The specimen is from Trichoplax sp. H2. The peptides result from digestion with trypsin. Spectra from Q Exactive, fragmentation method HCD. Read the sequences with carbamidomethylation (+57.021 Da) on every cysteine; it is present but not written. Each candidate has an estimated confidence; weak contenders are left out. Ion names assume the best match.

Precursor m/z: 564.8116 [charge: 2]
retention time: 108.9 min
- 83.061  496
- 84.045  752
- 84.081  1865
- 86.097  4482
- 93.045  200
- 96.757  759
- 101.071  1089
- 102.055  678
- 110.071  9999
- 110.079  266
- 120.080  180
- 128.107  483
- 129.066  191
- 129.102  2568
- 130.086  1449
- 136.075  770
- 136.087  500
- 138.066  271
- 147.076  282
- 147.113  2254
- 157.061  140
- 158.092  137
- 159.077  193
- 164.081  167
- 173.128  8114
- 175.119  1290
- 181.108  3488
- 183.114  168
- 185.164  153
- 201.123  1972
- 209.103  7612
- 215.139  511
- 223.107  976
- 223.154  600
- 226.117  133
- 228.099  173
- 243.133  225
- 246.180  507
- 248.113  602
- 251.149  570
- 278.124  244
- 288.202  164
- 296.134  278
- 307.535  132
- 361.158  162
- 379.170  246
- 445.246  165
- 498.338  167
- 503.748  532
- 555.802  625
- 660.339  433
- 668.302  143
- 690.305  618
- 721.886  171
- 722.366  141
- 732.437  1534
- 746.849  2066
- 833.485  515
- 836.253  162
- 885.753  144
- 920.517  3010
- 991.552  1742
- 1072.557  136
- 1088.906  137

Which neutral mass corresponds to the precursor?
That works out to 1127.609 Da: (m/z − 1.00728) × 2.

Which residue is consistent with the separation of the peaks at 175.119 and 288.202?
That is a gap of 113.083, so it matches leucine or isoleucine (L/I) (residue mass 113.084).

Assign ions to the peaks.
175.12 -> y1, 288.20 -> y2, 732.44 -> y6, 833.49 -> y7, 920.52 -> y8, 991.55 -> y9, 209.10 -> b2, 296.13 -> b3, 158.09 -> y1-NH3, 278.12 -> b3-H2O, 379.17 -> b4-H2O, 722.37 -> b7-H2O, 181.11 -> a2, 555.80 -> p-H2O++, 159.08 -> AS internal, 173.13 -> VT-CO internal, 183.11 -> VT-H2O internal, 201.12 -> VT internal, 215.14 -> TI internal, 445.25 -> TPFV internal, 86.10 -> L/I immonium, 110.07 -> H immonium, 120.08 -> F immonium

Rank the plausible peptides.
HASTPFVTIR (confidence 0.99)